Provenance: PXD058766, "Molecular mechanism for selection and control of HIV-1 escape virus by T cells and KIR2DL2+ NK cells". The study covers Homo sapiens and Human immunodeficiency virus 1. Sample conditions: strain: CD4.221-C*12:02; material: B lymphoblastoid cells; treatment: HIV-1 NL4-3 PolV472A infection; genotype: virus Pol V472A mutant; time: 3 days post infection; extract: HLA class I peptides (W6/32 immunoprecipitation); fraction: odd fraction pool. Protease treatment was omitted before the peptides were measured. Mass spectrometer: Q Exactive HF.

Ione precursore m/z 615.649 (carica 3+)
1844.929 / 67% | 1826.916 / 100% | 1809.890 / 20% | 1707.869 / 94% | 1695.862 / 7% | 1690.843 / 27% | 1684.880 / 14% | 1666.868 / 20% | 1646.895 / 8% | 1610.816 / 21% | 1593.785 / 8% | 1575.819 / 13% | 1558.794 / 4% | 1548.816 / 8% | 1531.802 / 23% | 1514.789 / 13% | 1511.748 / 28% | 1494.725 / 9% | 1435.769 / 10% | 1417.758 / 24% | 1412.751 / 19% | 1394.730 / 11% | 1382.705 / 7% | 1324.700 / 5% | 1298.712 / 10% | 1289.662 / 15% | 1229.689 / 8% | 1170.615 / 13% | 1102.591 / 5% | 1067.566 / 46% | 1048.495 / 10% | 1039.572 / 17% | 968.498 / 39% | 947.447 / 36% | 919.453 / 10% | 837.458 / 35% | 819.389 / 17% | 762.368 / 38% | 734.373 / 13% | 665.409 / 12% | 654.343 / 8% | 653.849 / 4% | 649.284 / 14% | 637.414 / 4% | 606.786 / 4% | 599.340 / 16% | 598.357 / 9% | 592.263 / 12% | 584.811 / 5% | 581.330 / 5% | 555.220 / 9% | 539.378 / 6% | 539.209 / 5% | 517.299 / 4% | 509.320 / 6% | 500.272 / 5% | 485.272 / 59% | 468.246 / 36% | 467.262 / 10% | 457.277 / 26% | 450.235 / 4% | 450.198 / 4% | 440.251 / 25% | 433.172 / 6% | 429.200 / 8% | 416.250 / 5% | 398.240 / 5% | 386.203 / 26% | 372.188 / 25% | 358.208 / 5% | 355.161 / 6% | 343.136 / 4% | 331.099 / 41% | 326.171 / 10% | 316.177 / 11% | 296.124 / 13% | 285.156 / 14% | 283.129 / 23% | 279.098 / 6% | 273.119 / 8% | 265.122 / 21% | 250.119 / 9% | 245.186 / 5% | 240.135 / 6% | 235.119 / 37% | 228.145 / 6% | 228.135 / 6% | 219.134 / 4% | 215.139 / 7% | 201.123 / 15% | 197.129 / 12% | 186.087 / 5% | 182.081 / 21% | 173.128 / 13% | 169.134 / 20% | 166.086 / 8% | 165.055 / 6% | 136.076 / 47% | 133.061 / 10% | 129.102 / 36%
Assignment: HPVELLARDFEKNYN
Chance of being right: 0.99
PTMs: none
Calculated mass: 1843.9217 Da
Share of listed intensity explained: 30%
Bonds covered: 8 of 14
Protein match: SPARC (SPARC, P09486)
Organism: Homo sapiens
Order not shown by the fragments: L5-E11
Labelled peaks: y1 at 133.061; imm(Y) at 136.076; b2 at 235.119; y2-NH3 at 279.098; y2 at 296.124; b3-H2O at 316.177; internal-PVE at 326.171; internal-EKN at 372.188; b11^2+ at 654.343; b11-H2O at 1289.662; y11 at 1382.705; b12-H2O at 1417.758; b12 at 1435.769; y12-NH3 at 1494.725; y12 at 1511.748; b13-H2O at 1531.802; y13-NH3 at 1593.785; y13 at 1610.816; y14-NH3 at 1690.843; b14-NH3 at 1695.862; y14 at 1707.869; precursor at 1844.929